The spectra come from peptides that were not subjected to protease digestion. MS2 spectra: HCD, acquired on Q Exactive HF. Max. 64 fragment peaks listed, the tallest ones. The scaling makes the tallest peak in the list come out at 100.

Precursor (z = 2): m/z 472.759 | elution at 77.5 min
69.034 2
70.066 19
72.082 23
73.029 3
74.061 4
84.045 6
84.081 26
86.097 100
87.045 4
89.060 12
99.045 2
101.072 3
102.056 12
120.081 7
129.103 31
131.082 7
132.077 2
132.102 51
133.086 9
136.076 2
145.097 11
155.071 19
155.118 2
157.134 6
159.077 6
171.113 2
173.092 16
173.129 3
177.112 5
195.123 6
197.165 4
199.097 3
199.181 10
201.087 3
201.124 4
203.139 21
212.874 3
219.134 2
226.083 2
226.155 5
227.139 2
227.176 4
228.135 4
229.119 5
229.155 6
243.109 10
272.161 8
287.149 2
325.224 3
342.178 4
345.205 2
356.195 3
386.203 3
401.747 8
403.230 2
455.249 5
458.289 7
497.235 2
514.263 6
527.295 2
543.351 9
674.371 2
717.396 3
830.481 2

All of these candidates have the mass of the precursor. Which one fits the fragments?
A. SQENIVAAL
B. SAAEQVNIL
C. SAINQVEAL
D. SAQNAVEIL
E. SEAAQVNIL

The answer is SAINQVEAL, option C.

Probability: 0.99
Peak identities: 132.102 y1, 203.139 y2, 159.077 b2, 272.161 b3, 386.203 b4, 514.263 b5, 497.235 b5-17, 131.082 a2, 173.092 internal EA-28, 201.087 internal EA, 201.124 internal VE-28, 228.135 internal IN, 229.119 internal VE, 243.109 internal NQ, 342.178 internal NQV, 356.195 internal INQ, 72.082 immonium V, 84.045 immonium E-18, 86.097 immonium L/I, 101.072 immonium Q, 102.056 immonium E